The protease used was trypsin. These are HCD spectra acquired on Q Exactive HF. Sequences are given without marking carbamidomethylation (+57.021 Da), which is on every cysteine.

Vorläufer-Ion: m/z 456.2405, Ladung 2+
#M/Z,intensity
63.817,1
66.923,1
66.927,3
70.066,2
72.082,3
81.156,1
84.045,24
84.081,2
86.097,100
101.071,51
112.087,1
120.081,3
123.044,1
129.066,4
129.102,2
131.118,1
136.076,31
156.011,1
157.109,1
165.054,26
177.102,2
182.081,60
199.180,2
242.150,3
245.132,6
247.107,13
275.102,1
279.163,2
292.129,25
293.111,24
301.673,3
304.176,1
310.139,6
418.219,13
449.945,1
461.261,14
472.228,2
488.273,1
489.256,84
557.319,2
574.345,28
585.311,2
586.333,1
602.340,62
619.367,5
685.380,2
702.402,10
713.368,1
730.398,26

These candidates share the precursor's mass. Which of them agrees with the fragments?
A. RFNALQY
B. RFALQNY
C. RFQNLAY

Selected: A, RFNALQY.

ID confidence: 0.98
Peak assignments:
182.081 → y1 +Y
310.139 → y2 +Q
304.176 → b2 +RF
418.219 → b3 +N
489.256 → b4 +A
245.132 → b4++
602.340 → b5 +L
301.673 → b5++
730.398 → b6 +Q
292.129 → y2-H2O
293.111 → y2-NH3
472.228 → b4-NH3
585.311 → b5-NH3
713.368 → b6-NH3
461.261 → a4
574.345 → a5
702.402 → a6
242.150 → int LQ
84.045 → immonium Q-NH3
86.097 → immonium L/I
101.071 → immonium Q
112.087 → immonium R-NH3
120.081 → immonium F
136.076 → immonium Y